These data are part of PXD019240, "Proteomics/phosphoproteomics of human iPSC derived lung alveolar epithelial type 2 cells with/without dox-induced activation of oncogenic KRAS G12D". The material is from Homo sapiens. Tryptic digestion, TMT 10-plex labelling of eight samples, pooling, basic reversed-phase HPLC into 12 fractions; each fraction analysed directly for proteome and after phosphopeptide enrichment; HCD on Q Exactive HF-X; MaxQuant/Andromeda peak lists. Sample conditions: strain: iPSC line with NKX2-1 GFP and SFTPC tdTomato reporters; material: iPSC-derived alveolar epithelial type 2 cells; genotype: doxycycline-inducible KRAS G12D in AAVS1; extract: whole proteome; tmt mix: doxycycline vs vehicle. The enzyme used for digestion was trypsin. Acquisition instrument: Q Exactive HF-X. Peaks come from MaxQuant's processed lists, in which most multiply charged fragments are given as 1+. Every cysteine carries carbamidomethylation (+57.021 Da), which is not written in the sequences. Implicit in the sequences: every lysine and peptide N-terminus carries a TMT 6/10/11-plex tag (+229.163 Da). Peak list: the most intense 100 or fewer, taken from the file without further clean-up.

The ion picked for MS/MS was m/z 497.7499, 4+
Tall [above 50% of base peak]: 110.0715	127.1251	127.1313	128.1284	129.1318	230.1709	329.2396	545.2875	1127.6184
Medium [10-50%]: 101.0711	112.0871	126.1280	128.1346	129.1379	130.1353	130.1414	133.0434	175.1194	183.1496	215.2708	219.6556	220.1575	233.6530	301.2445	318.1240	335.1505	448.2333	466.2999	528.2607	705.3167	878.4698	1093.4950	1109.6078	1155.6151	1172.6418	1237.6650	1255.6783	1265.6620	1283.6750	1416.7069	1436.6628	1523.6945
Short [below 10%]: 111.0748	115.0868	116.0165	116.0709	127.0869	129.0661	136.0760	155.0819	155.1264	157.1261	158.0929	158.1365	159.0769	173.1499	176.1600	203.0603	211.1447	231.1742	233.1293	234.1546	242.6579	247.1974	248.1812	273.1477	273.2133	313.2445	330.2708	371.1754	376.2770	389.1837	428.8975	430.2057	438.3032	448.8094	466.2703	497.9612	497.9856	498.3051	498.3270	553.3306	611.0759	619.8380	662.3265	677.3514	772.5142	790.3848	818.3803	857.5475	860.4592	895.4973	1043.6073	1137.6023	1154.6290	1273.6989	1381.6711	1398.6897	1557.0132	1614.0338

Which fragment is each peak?
y1 +R (175.1194) | y2 +C (335.1505) | y3 +I (448.2333) | y4 +P (545.2875) | y4^2 (273.1477) | y5 +C (705.3167) | y8 +PYQ (1093.4950) | b1 +V (329.2396) | b2 +H (466.2999) | b2^2 (233.6530) | b3 +S (553.3306) | b6 +GER (895.4973) | b8 +PY (1155.6151) | b9 +Q (1283.6750) | y1-17 (158.0929) | y2-17 (318.1240) | y4-17 (528.2607) | b6-17 (878.4698) | b8-18 (1137.6023) | b9-18 (1265.6620) | a1 (301.2445) | a2 (438.3032) | a8 (1127.6184) | a9 (1255.6783) | int(PI-28) (183.1496) | int(PI) (211.1447) | int(CPI) (371.1754) | int(PYQ) (389.1837) | int(SGER) (430.2057) | imm. Q (101.0711) | imm. H (110.0715) | imm. R-17 (112.0871) | imm. C(cam) (133.0434) | imm. Y (136.0760) | tag ion (230.1709) | reporter ion (126.1280) | reporter ion (127.1251) | reporter ion (127.1313) | reporter ion (128.1284) | reporter ion (128.1346) | reporter ion (129.1318) | reporter ion (129.1379) | reporter ion (130.1353) | reporter ion (130.1414) | imm. H isotope (111.0748) | tag ion isotope (231.1742) | b2^2 isotope (234.1546)

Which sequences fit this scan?
VHSGERPYQCPICR
Probability: 0.99

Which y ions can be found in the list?
y1, y2, y3, y4, y5 and y8.

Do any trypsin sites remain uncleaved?
None.